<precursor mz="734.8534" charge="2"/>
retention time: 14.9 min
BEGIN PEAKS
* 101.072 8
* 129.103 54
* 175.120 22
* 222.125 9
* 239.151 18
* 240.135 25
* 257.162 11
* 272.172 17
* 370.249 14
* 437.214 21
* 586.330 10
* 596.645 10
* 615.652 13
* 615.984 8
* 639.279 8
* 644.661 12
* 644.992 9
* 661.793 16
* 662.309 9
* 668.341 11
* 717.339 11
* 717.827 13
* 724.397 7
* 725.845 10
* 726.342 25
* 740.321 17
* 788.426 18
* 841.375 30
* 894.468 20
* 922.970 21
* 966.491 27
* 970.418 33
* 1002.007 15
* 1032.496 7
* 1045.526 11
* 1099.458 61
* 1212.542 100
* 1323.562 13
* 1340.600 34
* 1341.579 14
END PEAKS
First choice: KQIEETTSDFDR
Assignment confidence: 99%
Mods: none; Calculated monoisotopic mass: 1467.6842 Da; Mass error: +5.5 ppm; Explained intensity: 60%; Cleavages seen: 9 of 11; Order taken from the database: S8-D9, F10-D11
Annotation: 1212.542 y10, 1099.458 y9, 1340.600 y11, 970.418 y8, 841.375 y7, 240.135 b2-NH3, 726.342 precursor-NH3^2+, 175.120 y1, 437.214 y3, 239.151 b2-H2O, 740.321 y6, 661.793 y11-H2O^2+, 370.249 b3, 1323.562 y11-NH3, 257.162 b2, 725.845 precursor-H2O^2+, 101.072 imm(Q), 639.279 y5, 1032.496 b9

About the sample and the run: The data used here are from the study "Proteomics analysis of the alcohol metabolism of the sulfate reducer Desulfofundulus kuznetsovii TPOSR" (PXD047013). Taxonomy: Desulfofundulus sp. TPOSR. Experimental condition: strain: TPOSR (DSM 110707); genome: GCF_011393055.1; material: cells; treatment: lactate (20 mM) as electron donor; time: mid-exponential phase. Digestion was done with trypsin. The instrument was Orbitrap Exploris 480, and the fragmentation method was HCD.